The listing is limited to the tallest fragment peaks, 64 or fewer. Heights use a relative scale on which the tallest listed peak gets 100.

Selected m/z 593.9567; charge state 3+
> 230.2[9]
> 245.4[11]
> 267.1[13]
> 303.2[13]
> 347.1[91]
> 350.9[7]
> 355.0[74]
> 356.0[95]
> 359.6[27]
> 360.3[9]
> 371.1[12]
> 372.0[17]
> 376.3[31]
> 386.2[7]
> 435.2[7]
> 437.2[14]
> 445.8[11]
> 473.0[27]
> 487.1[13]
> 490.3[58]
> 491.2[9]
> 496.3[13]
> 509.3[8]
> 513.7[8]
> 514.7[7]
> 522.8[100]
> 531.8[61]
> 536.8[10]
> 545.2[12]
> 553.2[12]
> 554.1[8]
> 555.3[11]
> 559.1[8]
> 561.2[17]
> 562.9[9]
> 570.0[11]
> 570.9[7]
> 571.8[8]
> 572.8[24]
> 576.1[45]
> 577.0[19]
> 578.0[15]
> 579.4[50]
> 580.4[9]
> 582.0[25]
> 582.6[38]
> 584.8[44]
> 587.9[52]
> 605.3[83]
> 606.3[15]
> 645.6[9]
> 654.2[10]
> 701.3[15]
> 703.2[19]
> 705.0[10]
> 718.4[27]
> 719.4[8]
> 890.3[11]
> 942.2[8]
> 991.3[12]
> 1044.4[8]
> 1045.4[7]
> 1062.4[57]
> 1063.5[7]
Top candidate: AGGDATDSSQTALDNK(+229.16) (high)
Modifications: a TMT 6/10/11-plex tag on K16 | Molecular formula: C68[13C]4H119N20[15N]O31 | Calculated monoisotopic mass: 1778.8485 Da | Precursor error: -0.2 ppm | Matched intensity: 46% | Protein: CLIP-associating protein 2 (CLASP2, O75122) | Observed mass: 1778.848 Da
Labelled peaks:
522.8  b12-H2O++
605.3  y3
531.8  b12++
490.3  y2
1062.4  b12
579.4  b13-H2O++
376.3  y1
718.4  y4
473.0  b6
703.2  b15++
372.0  b5
701.3  y4-NH3
606.3  y3 13C
487.1  b11-H2O++
303.2  y3++
496.3  b11++
991.3  b11
553.2  y8++
445.8  b10++ or y6++
890.3  b10
705.0  y11++
654.2  y10++
491.2  y2 13C
719.4  y4 13C
1063.5  b12 13C

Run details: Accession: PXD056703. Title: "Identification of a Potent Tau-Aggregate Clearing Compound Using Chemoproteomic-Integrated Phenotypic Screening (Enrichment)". In terms of species, the sample is from Homo sapiens. Conditions of this sample: strain: SH-SY5Y; material: cell lysate; extract: streptavidin enrichment of probe-labelled proteins. Digestion of the proteins employed trypsin. MS instrument: Orbitrap Fusion Lumos | fragmentation: CID. Fragment m/z values are accurate only to about 0.5.